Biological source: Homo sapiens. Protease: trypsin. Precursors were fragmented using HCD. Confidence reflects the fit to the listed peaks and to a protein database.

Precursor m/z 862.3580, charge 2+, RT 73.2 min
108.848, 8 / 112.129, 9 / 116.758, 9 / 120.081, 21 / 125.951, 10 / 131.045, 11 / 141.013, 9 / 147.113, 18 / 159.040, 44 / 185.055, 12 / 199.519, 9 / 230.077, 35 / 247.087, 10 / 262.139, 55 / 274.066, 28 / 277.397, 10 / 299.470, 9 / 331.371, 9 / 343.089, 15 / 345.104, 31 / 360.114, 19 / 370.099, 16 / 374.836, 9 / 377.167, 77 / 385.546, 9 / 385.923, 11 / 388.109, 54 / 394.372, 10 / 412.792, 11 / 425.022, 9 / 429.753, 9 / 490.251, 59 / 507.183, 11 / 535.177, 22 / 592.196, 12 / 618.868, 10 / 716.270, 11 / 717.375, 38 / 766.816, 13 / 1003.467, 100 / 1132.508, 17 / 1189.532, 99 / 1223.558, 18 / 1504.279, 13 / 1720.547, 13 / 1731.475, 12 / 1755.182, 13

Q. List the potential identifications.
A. [+43.0058]-DDNFGEGNDGGILDDK
Estimated confidence: secure

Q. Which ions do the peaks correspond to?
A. imm F at 120.081, a1 at 131.045, y1 at 147.113, b1 at 159.040, int(DN) at 230.077, y2 at 262.139, b2 at 274.066, a3 at 360.114, b3-H2O at 370.099, y3 at 377.167, b3 at 388.109, y4 at 490.251, a4 at 507.183, b4 at 535.177, b5 at 592.196, y7 at 717.375, y10 at 1003.467, y11 at 1132.508, y12 at 1189.532

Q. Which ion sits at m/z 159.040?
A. m/z 159.040 is labelled b1, which refers to the first residue (D), charge 1+.

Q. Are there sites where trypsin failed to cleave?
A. None were missed.

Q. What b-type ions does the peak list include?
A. b1, b2, b3, b4 and b5.